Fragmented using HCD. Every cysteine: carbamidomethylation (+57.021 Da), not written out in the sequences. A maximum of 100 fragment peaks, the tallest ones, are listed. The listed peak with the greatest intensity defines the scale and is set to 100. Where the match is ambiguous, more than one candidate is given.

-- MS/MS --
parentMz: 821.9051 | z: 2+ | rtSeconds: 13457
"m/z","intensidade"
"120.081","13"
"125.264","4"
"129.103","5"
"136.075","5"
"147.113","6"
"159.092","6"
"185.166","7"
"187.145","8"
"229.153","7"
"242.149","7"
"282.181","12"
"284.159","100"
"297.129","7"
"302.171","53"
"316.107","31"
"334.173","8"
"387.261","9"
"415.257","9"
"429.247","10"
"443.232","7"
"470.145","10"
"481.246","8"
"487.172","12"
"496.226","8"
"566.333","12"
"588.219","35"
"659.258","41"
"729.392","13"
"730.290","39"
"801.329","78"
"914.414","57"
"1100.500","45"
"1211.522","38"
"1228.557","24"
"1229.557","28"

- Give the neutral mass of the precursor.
  Mass (neutral) 1641.796 Da, computed as (m/z − 1.00728) × 2.

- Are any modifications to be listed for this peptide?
  Modifications to report: none.

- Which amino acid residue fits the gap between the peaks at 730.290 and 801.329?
  Subtraction gives 71.039, which matches the residue mass of alanine (A) (71.037).

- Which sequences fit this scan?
  1) TSLIQWLAAATGNHC	99%

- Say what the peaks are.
  284.159,b3-H2O
801.329,y8
914.414,y9
302.171,b3
1100.500,y10
659.258,y6
730.290,y7
1211.522,y11-NH3
588.219,y5
316.107,y2
1229.557,y11 isotope
1228.557,y11
729.392,b6
487.172,y4
470.145,y4-NH3
387.261,a4
415.257,b4
242.149,IQ internal
159.092,imm W

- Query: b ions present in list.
  b3, b4 and b6.